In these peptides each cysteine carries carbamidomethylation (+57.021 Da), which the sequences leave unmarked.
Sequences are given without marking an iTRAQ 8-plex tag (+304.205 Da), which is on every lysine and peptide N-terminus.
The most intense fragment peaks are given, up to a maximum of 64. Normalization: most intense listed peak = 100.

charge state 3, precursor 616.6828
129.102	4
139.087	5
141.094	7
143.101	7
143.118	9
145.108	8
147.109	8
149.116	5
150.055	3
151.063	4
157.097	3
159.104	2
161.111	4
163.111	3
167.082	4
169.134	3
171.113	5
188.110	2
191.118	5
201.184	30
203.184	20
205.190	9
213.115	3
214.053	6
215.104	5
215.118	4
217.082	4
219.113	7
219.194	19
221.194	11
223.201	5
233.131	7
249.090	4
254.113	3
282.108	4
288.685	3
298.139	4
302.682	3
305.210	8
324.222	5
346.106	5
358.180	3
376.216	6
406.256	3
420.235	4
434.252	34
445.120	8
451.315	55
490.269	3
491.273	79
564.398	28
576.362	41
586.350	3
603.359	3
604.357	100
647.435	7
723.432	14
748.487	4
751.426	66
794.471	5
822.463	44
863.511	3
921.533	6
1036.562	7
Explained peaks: {"y1+ +K": 451.32, "y2+ +L": 564.40, "b1+ +E": 434.25, "b2+ +G": 491.27, "b3+ +I": 604.36, "b4+ +F": 751.43, "b5+ +A": 822.46, "b6+ +V": 921.53, "b7+ +D": 1036.56, "y3-CH4SO+": 647.44, "y4-CH4SO+": 748.49, "y4-H2O+": 794.47, "y5-CH4SO+": 863.51, "b3-H2O+": 586.35, "a1+": 406.26, "a3+": 576.36, "a4+": 723.43, "internal GI-CO": 143.12, "internal GI": 171.11, "internal FA-CO": 191.12, "internal VD": 215.10, "internal DT": 217.08, "internal FA": 219.11, "internal TM(+15.99)": 249.09, "cleaved tag": 305.21}
Match: EGIFAVDTM(+15.99)LK (confidence 99%)
PTMs: oxidation on M9; Chemical formula: C69[13C]14H138N18[15N]2O24S; Calculated mass: 1847.0324 Da; Matched intensity: 69%; Source protein: E3 ubiquitin-protein ligase TRIP12 (Trip12, F1LP64); Protein positions: 747-757; Precursor neutral mass: 1847.027 Da; Order not shown by the fragments: T8-M9

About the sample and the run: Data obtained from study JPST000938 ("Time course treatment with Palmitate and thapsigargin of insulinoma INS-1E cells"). Sample from Rattus rattus. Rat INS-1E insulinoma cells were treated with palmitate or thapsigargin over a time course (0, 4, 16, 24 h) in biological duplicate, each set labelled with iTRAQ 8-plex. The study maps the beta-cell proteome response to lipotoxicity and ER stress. Sample conditions: material: INS-1E insulinoma cells; strain: INS-1E. Protease used: trypsin. The fragmentation method was HCD, and the measurements were made on LTQ Orbitrap Velos.